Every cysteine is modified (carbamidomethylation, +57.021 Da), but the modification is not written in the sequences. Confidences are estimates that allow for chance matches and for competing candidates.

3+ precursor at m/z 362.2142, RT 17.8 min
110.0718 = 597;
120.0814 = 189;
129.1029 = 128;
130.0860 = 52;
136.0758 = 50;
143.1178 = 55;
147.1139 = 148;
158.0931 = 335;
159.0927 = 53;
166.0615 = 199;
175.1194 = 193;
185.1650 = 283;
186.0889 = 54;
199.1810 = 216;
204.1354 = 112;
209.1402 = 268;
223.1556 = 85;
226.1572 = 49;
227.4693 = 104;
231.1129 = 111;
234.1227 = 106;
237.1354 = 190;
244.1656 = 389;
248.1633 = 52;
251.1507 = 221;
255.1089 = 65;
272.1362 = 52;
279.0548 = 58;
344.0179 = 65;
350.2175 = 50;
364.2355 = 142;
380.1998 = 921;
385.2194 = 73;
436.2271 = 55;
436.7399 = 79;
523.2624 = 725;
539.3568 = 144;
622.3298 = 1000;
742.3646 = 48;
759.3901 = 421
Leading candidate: VLIHVSNFR
ID confidence: 99%
Competing matches: nothing close
Share of listed intensity explained: 71%; Residues the ladder does not order: V1-L2, N7-F8
Fragment ions: 622.3298 [y5], 380.1998 [y6 2+], 523.2624 [y4], 110.0718 [imm. H], 759.3901 [y6], 158.0931 [y1-NH3], 185.1650 [a2], 209.1402 [internal HV-CO], 251.1507 [internal IH], 175.1194 [y1], 237.1354 [internal HV], 120.0814 [imm. F], 364.2355 [internal LIH], 223.1556 [internal IH-CO], 436.7399 [y7 2+], 436.2271 [y3], 350.2175 [internal IHV], 742.3646 [y6-NH3]

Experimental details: The proteins had been digested by trypsin. Acquisition details: instrument Q Exactive HF, fragmentation HCD.